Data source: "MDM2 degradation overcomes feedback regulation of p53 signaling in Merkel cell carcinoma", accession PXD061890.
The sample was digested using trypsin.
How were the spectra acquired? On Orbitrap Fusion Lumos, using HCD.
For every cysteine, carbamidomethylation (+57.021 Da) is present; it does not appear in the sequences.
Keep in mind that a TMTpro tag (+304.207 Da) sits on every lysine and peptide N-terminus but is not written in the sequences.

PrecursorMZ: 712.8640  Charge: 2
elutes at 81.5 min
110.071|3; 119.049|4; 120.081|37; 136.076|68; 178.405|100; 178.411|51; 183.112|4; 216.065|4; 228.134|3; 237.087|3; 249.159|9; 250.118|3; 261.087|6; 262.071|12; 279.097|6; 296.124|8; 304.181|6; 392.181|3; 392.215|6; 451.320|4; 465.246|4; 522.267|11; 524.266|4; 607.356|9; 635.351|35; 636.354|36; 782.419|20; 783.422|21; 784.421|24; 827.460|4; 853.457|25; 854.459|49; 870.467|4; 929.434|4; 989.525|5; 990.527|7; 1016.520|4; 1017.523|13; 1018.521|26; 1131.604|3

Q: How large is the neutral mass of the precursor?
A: 1423.713 Da, i.e. (m/z − 1.00728) × 2.

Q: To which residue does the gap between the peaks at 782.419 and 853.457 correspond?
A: Measured gap 71.038 versus residue mass 71.037: a match to alanine (A).

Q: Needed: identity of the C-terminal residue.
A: Tyrosine, Y.

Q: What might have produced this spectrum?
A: CGIFAYLNY (prob. 99%)

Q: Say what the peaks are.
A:
imm. F: 120.08
imm. Y: 136.08
y2-NH3+: 279.10
y2+: 296.12
y3-NH3+: 392.18
b1+: 465.25
b2+: 522.27
a3+: 607.36
b3+: 635.35
b4+: 782.42
b5+: 853.46
b6+: 1016.52

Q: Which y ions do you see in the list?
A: y2.